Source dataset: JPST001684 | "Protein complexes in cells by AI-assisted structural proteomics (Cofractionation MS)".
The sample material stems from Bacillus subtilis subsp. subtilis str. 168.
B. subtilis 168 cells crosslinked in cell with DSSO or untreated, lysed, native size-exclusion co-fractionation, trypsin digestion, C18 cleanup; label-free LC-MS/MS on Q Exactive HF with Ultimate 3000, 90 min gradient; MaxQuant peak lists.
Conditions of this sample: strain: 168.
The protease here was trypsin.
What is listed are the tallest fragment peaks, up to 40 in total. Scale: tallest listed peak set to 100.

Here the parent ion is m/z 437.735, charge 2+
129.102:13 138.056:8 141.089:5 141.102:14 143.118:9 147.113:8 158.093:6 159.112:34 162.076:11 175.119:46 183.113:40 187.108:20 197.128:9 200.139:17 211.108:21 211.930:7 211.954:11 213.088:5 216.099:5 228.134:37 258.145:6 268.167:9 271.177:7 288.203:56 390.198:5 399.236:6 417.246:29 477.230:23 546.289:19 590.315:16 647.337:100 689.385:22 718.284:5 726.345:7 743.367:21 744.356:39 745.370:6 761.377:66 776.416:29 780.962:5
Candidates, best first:
- LNTEEIR: confident
Modifications: none
Cleavages seen: 6 of 6
Source protein: Glucose-6-phosphate 1-dehydrogenase (zwf, P54547)
Residues: 257-263
Species: Bacillus subtilis
Measured neutral mass: 873.455 Da
Peak identities: 158.093 y1-NH3, 175.119 y1, 200.139 a2, 211.108 b2-NH3, 216.099 internal NT, 228.134 b2, 271.177 y2-NH3, 288.203 y2, 399.236 y3-H2O, 417.246 y3, 546.289 y4, 647.337 y5, 743.367 y6-H2O, 744.356 y6-NH3, 761.377 y6